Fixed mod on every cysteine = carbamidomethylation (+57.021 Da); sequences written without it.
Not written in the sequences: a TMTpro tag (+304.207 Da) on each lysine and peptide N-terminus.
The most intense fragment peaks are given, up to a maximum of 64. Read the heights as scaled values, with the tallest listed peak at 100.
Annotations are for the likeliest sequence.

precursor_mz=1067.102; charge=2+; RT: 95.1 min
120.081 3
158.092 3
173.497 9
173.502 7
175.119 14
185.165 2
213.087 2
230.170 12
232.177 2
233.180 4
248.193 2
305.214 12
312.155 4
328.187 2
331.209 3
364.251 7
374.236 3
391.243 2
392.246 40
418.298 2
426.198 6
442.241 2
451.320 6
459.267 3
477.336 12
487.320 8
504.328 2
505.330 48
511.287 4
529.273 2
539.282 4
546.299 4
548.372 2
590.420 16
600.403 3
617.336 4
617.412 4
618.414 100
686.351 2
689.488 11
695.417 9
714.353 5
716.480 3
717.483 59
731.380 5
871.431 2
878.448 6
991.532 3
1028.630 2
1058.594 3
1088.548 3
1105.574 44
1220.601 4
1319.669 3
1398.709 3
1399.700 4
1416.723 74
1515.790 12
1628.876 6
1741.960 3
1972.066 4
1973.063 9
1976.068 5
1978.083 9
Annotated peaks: [(175.119, "y1 +R"), (331.209, "y3 +GV"), (459.267, "y4 +Q"), (546.299, "y5 +S"), (617.336, "y6 +A"), (731.380, "y7 +N"), (878.448, "y8 +F"), (991.532, "y9 +I"), (1105.574, "y10 +N"), (1220.601, "y11 +D"), (1319.669, "y12 +V"), (1416.723, "y13 +P"), (1515.790, "y14 +V"), (1628.876, "y15 +L"), (1741.960, "y16 +L"), (392.246, "b1 +S"), (505.330, "b2 +L"), (618.414, "b3 +L"), (717.483, "b4 +V"), (1028.630, "b7 +PVD"), (158.092, "y1-NH3"), (442.241, "y4-NH3"), (529.273, "y5-NH3"), (714.353, "y7-NH3"), (1088.548, "y10-NH3"), (1398.709, "y13-H2O"), (1399.700, "y13-NH3"), (487.320, "b2-H2O"), (600.403, "b3-H2O"), (364.251, "a1"), (477.336, "a2"), (590.420, "a3"), (689.488, "a4"), (1058.594, "precursor-NH3^2"), (312.155, "PVD internal"), (426.198, "PVDN internal"), (539.282, "PVDNI internal"), (686.351, "PVDNIF internal"), (120.081, "imm(F)"), (305.214, "cleaved tag")]
Candidate sequences:
  SLLVPVDNIFNASQGVR - 99%
Matched intensity: 83%
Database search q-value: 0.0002
Residues whose order the peaks leave open: G15-V16

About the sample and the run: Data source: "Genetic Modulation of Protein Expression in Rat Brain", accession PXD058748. Sample organism: Rattus norvegicus. Sample conditions: material: whole brain. The digestion used trypsin. Instrument: Orbitrap Fusion, HCD.